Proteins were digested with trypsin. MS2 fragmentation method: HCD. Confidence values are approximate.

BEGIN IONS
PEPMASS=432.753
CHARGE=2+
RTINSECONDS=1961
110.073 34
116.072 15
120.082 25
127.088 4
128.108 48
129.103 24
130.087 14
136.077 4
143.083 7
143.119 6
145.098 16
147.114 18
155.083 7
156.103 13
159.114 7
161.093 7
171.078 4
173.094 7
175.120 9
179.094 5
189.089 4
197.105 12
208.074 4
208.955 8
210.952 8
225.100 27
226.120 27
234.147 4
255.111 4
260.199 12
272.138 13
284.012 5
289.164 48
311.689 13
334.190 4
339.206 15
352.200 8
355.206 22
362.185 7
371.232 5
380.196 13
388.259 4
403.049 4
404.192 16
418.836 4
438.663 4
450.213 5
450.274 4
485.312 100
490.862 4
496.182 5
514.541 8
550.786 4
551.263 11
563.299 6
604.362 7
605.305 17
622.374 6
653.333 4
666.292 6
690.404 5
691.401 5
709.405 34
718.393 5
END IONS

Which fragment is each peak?
147.114 is y1+, 260.199 is y2+, 388.259 is y3+, 485.312 is y4+, 622.374 is y5+, 311.689 is y5++, 709.405 is y6+, 355.206 is y6++, 156.103 is b1+, 380.196 is b3+, 605.305 is b5+, 718.393 is b6+, 129.103 is y1-H2O+, 130.087 is y1-NH3+, 371.232 is y3-NH3+, 362.185 is b3-H2O+, 128.108 is a1+, 352.200 is a3+, 690.404 is a6+, 197.105 is int(SH-CO), 225.100 is int(SH), 226.120 is int(PQ), 339.206 is int(PQI), 450.213 is int(SHPQ), 110.073 is imm(H)

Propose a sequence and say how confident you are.
(+42.01)-ISHPQIK
ID confidence: 0.99

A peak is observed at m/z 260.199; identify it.
What appears at m/z 260.199 is y2+, namely the last 2 residues (IK), charge 1+.

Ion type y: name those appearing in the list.
y1, y2, y3, y4, y5 and y6.

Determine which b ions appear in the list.
b1, b3, b5 and b6.